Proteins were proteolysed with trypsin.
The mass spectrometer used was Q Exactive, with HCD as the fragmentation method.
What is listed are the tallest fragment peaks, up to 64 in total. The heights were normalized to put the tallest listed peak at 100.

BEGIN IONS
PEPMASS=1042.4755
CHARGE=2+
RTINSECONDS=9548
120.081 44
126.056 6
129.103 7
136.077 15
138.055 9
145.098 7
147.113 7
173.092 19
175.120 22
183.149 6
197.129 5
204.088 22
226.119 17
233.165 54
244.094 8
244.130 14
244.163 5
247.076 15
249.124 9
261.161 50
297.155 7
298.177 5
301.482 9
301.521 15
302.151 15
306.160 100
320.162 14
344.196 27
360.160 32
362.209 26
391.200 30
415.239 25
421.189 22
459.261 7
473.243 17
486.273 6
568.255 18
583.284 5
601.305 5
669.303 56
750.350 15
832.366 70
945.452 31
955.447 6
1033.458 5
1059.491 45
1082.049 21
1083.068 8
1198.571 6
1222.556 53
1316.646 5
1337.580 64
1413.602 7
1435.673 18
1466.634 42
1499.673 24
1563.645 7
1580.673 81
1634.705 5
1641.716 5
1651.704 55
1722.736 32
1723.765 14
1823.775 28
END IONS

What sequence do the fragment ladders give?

Neutral precursor mass: 2082.936 Da, from m/z 1042.4755 at charge 2+.

Reading the y ions from the C-terminus, with water plus a proton (19.018) as the start:
y1 175.120: +156.102 = R
y2 306.160: +131.040 = M
y3 421.189: +115.029 = D
y4 568.255: +147.066 = F
y5 669.303: +101.048 = T
y6 832.366: +163.063 = Y
y7 945.452: +113.086 = L/I
y8 1059.491: +114.039 = N
y9 1222.556: +163.065 = Y
y10 1337.580: +115.024 = D
y11 1466.634: +129.054 = E
y12 1580.673: +114.039 = N
y13 1651.704: +71.031 = A
y14 1722.736: +71.032 = A
y15 1823.775: +101.039 = T
MH+ exceeds the last y ion by 260.17, corresponding to a gap, perhaps F + L/I

b series read N-terminus first; origin at a proton (1.007):
b2 261.161: +260.154 = a gap, perhaps F + L/I
b3 362.209: +101.048 = T

The steps fix [260.154 Da]TAANEDYNLYTFDMR, where a mass stands for residues that they leave open. L = Leu or Ile.

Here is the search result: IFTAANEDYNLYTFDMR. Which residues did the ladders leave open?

The gap of 260.154 is IF, calculated 260.152.
The whole peptide comes to 2082.936 Da, against 2082.936 measured.

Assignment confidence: high
Peak identities: 306.160 [y2], 1580.673 [y12], 832.366 [y6], 1337.580 [y10], 669.303 [y5], 1651.704 [y13], 233.165 [a2], 1222.556 [y9], 261.161 [b2], 1059.491 [y8], 120.081 [imm(F)], 1466.634 [y11], 1722.736 [y14], 945.452 [y7], 391.200 [internal YNL], 1823.775 [y15], 344.196 [b3-H2O], 362.209 [b3], 415.239 [b4-H2O], 1499.673 [b13-NH3], 175.120 [y1], 421.189 [y3], 173.092 [internal TA], 568.255 [y4], 226.119 [internal TAA-H2O], 302.151 [internal FTA-H2O], 136.077 [imm(Y)], 247.076 [internal DM], 244.130 [internal TAA], 320.162 [internal FTA], 249.124 [internal FT], 244.094 [internal NE], 1563.645 [y12-NH3], 145.098 [internal TA-CO], 486.273 [b5-H2O], 1033.458 [precursor-H2O 2+], 601.305 [b6-NH3]